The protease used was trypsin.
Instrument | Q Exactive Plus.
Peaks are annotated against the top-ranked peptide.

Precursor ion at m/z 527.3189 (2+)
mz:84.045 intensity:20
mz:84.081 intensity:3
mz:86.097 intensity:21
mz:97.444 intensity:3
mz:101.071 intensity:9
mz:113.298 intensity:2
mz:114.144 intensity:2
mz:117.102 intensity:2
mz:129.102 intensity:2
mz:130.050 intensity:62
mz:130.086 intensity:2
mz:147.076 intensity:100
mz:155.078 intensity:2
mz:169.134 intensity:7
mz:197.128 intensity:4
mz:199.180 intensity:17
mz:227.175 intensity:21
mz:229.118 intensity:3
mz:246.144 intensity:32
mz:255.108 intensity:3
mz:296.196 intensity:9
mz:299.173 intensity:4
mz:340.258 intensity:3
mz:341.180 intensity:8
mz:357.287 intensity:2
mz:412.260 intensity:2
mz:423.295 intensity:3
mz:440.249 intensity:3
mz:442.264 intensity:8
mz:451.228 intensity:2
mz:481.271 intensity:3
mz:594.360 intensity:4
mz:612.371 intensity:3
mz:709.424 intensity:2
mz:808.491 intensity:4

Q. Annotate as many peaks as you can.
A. 84.05: immonium Q-NH3, 86.10: immonium L/I, 101.07: immonium Q, 130.05: y1-NH3, 147.08: y1, 169.13: int PV-CO, 197.13: int PV, 199.18: a2, 227.18: b2, 229.12: y2-NH3, 246.14: y2, 296.20: int PVV, 299.17: int LQG, 340.26: b3, 341.18: int GSPV, 442.26: y4, 594.36: b6-H2O, 612.37: b6, 709.42: b7, 808.49: b8

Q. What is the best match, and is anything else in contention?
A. IILQGSPVVQ, near certain, 99%